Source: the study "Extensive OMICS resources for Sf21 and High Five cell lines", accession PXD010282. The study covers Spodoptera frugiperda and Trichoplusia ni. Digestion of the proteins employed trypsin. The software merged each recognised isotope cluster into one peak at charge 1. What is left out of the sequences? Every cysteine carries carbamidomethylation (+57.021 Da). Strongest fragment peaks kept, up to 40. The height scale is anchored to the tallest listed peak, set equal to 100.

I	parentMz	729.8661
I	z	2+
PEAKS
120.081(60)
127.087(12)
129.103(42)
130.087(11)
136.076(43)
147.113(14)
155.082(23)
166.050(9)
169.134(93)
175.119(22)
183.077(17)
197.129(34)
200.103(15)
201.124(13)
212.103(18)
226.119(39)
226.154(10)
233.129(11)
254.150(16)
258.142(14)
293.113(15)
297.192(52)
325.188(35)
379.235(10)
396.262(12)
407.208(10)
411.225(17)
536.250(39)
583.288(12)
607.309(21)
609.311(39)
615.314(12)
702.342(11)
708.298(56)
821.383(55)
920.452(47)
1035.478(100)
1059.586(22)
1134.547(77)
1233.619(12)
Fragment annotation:
1035.478  y9
169.134  int PV-CO
1134.547  y10
708.298  y6
821.383  y7
297.192  a4
920.452  y8
536.250  y4
226.119  b3
325.188  b4
197.129  int PV
155.082  int GP
175.119  y1
411.225  int PVVD
254.150  int GPV
1233.619  y11
127.087  int GP-CO
407.208  y3
Call: AGPVVDVLGDEMTR, firm, 99%
Modifications: none
Elemental formula: C61H103N17O22S
Theoretical neutral mass: 1457.7184 Da
Explained intensity: 63%
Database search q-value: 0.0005
Precursor neutral mass: 1457.718 Da